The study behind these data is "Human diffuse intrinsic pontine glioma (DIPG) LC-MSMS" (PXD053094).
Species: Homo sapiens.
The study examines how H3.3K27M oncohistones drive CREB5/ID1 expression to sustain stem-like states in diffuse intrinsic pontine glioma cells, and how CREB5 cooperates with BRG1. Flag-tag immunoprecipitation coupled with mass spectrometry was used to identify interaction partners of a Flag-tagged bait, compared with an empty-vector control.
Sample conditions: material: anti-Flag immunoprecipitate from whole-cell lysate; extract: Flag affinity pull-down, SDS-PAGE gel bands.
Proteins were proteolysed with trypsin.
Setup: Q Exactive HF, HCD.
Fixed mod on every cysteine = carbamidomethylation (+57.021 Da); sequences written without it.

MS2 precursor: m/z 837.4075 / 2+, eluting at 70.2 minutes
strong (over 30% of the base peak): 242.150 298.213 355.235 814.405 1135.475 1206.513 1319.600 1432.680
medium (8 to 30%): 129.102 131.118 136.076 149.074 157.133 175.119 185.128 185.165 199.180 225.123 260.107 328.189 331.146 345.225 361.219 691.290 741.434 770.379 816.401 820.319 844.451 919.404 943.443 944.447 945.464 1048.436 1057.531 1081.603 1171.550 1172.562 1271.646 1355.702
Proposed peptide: IQILASEVEEEEER
Confidence: probable, 90%
Chemical formula: C70H116N18O29 | Intensity explained: 54% | Backbone bonds with an ion: 8 of 13 | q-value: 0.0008 | Protein's organism: Homo sapiens | Neutral mass: 1672.800 Da
Ions assigned:
ion	m/z
int(LA-CO)	157.133
y1	175.119
int(LA)	185.128
b2-NH3	225.123
b2	242.150
int(ILA)	298.213
b3	355.235
y5	691.290
y7	919.404
y8	1048.436
y9	1135.475
y10	1206.513
y11	1319.600
y12	1432.680